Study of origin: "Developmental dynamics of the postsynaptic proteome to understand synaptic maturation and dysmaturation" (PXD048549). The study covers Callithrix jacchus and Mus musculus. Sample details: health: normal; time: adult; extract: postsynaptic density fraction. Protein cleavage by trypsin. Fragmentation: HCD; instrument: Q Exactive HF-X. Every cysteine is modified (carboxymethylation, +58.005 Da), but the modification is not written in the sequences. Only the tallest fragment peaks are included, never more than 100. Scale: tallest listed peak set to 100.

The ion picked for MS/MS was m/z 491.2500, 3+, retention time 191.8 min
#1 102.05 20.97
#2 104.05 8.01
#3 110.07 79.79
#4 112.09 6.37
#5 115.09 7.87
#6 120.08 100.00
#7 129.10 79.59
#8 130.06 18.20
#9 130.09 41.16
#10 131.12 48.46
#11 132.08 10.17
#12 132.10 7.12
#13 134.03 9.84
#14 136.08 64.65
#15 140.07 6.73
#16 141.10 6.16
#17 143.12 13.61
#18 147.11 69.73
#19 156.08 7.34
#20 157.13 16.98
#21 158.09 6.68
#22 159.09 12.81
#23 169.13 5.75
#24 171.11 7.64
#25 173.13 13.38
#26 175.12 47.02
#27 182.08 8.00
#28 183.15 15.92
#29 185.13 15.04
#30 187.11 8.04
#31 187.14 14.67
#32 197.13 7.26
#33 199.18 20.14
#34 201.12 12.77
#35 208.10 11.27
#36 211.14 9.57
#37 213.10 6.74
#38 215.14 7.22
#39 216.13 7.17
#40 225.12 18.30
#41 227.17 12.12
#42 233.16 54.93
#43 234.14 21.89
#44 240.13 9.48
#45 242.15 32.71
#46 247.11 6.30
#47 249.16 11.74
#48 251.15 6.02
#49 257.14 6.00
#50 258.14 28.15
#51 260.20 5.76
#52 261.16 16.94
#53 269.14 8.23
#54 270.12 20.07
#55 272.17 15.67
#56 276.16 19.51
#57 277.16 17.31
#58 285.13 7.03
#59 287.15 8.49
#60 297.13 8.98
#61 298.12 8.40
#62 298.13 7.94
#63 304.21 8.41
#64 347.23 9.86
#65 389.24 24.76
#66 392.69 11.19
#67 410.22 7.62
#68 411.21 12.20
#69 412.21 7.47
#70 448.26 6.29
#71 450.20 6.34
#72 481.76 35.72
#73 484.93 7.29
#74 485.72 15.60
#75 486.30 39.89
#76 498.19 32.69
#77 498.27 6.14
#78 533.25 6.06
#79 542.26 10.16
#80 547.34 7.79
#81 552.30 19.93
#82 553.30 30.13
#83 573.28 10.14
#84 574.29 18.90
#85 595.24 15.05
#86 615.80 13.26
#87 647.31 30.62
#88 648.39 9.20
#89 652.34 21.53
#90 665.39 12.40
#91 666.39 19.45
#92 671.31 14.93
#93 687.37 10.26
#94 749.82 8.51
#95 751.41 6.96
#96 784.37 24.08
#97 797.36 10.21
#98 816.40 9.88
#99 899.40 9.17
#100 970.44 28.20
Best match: LQFIADHCPTLR - 0.99
Modifications: only the fixed ones
Calculated monoisotopic mass: 1470.7289 Da
Precursor mass error: -0.5 ppm
Bond coverage: 8 of 11
From protein: COP9 signalosome complex subunit 1 (GPS1, A0A2R8M4M2)
Position in protein: 257-268
Observed mass: 1470.728 Da
Matched peaks:
110.07,immonium H
112.09,immonium R-NH3
120.08,immonium F
158.09,y(1)-NH3+
175.12,y(1)+
225.12,b(2)-NH3+
242.15,b(2)+
392.69,y(6)++
450.20,y(7)++
485.72,y(8)++
486.30,y(4)+
533.25,b(9)-H2O++
542.26,y(9)++
615.80,y(10)++
647.31,y(5)+
671.31,y(11)-NH3++
784.37,y(6)+
899.40,y(7)+
970.44,y(8)+